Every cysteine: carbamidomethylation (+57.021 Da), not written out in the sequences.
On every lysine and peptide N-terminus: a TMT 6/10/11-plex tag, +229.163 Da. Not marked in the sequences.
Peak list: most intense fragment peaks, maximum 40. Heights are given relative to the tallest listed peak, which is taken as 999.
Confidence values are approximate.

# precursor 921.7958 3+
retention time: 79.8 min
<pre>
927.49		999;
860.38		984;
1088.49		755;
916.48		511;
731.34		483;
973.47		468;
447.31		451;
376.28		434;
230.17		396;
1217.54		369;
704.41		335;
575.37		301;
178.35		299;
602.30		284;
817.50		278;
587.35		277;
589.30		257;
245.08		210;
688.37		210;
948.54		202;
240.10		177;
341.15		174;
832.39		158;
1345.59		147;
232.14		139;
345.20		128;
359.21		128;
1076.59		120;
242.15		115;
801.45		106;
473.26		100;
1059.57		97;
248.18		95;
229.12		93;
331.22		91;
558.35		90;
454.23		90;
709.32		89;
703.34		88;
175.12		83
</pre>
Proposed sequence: DQEEELDEQAGTIQMLEQAK (99%)
PTMs: only the fixed ones; Theoretical neutral mass: 2762.3686 Da; Precursor error: -1.1 ppm; Share of listed intensity explained: 66%; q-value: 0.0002; From protein: Unconventional myosin-XVIIIa (MYO18A, Q92614); Position in protein: 1553-1572; Residues the ladder does not order: A10-I13
Explained peaks:
229.12  int(LD)
230.17  whole tag
242.15  int(IQ)
245.08  int(DE)
345.20  b1+
376.28  y1+
447.31  y2+
473.26  b2+
558.35  y3-NH3+
575.37  y3+
602.30  b3+
703.34  a4+
704.41  y4+
731.34  b4+
817.50  y5+
832.39  a5+
860.38  b5+
948.54  y6+
973.47  b6+
1059.57  y7-NH3+
1076.59  y7+
1088.49  b7+
1217.54  b8+
1345.59  b9+

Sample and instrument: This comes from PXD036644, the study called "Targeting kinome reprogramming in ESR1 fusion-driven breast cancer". Organisms in this study: Homo sapiens and Mus musculus. Sample conditions: material: patient-derived xenograft tumor; clinical group: ER-positive breast cancer; fraction: 05. The digesting enzyme was trypsin. MS instrument: LTQ Orbitrap | fragmentation: HCD.